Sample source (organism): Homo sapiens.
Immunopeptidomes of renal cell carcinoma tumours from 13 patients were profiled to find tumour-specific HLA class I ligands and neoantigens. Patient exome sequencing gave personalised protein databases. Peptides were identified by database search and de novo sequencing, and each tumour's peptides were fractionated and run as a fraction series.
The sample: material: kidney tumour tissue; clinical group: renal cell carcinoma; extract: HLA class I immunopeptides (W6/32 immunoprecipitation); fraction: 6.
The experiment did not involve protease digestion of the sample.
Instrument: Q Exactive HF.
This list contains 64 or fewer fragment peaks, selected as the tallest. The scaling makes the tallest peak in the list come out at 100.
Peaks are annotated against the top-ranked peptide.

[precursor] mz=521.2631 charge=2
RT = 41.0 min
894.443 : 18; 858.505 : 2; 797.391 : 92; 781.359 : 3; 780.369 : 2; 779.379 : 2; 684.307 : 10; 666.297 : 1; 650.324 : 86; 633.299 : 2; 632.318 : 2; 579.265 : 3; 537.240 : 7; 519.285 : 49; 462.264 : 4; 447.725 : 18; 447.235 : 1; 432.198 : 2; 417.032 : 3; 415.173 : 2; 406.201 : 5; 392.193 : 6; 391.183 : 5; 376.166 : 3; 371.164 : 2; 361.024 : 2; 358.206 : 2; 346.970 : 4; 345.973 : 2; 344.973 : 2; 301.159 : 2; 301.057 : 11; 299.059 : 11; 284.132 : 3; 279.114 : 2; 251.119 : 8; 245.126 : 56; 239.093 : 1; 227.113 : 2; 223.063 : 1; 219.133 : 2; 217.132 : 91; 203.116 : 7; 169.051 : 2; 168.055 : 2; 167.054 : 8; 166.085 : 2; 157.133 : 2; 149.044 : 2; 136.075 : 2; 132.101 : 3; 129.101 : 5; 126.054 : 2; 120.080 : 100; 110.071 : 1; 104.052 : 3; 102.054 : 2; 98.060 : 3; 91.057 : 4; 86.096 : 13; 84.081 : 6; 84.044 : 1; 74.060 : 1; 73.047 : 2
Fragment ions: 132.10 (y1+ +I) | 219.13 (y2+ +S) | 462.26 (y4+ +SR) | 519.29 (y5+ +G) | 650.32 (y6+ +M) | 797.39 (y7+ +F) | 894.44 (y8+ +P) | 447.73 (y8++) | 245.13 (b2+ +FP) | 392.19 (b3+ +F) | 358.21 (y3-NH3+) | 632.32 (y6-H2O+) | 633.30 (y6-NH3+) | 779.38 (y7-H2O+) | 780.37 (y7-NH3+) | 227.11 (b2-H2O+) | 217.13 (a2+) | 251.12 (int. FM-CO) | 279.11 (int. FM) | 301.16 (int. GSR) | 376.17 (int. PFM) | 432.20 (int. MGSR) | 86.10 (imm L/I) | 104.05 (imm M) | 120.08 (imm F)
Assignment: FPFMGSRSI
Confidence: almost certain, 99%
Other candidates: none found
Theoretical neutral mass: 1040.5113 Da
Precursor mass error: +0.3 ppm
Matched intensity: 81%
Backbone bonds with an ion: 7 of 8
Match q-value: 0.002
Taxon: Homo sapiens